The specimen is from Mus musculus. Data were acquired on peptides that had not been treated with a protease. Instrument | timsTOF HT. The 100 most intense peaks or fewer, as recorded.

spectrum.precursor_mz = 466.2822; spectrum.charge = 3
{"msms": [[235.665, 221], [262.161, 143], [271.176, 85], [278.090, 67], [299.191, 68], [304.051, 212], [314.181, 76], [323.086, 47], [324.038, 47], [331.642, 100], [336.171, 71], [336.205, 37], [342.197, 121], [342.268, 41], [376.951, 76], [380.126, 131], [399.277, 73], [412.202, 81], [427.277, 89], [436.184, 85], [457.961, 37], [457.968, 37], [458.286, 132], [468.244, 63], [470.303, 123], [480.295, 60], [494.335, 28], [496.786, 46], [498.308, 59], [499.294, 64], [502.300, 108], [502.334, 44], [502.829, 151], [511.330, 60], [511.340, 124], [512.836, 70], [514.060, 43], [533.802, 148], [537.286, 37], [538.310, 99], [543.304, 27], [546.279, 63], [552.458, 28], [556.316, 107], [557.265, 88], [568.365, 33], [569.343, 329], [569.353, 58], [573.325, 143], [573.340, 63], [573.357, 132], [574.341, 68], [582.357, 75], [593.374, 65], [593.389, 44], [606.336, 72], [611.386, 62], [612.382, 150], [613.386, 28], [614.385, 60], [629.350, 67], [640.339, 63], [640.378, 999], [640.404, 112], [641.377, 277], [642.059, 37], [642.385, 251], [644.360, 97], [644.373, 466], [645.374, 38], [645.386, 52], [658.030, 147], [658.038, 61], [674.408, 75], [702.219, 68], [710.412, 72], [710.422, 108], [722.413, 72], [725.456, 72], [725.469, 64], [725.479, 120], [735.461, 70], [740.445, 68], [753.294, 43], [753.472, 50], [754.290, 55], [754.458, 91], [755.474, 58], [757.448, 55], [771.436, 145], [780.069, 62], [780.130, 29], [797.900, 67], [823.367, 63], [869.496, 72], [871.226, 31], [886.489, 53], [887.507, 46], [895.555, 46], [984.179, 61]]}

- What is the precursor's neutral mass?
  By the relation M = (m/z − 1.00728) × 3, M is 1395.825 Da.

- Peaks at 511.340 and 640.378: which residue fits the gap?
  The two peaks differ by 129.038; this matches glutamate (E), residue mass 129.043.

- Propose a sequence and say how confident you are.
  1. AARLVEIAAKNLQ, very strong

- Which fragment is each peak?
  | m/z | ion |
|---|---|
| 271.18 | internal AAK |
| 314.18 | y6-NH3++ |
| 498.31 | internal RLVE |
| 502.30 | y4 |
| 511.34 | b5 |
| 556.32 | y5-NH3 |
| 569.34 | b11++ |
| 573.34 | y5 |
| 612.38 | a6 |
| 613.39 | a6 M+1 |
| 640.38 | b6 |
| 641.38 | b6 M+1 |
| 644.37 | y6 |
| 645.37 | y6 M+1 |
| 725.47 | a7 |
| 735.46 | b7-H2O |
| 740.45 | y7-NH3 |
| 753.47 | b7 |
| 757.45 | y7 |
| 886.49 | y8 |
| 895.56 | b9 |

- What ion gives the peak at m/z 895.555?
  Ion b9 is the peak at m/z 895.555: the first 9 residues (AARLVEIAA), charge 1+.

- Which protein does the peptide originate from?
  Peroxisomal acyl-coenzyme A oxidase 1 (Acox1, Q9R0H0), residues 491 to 503 (not unique: other genes encoding it, 1).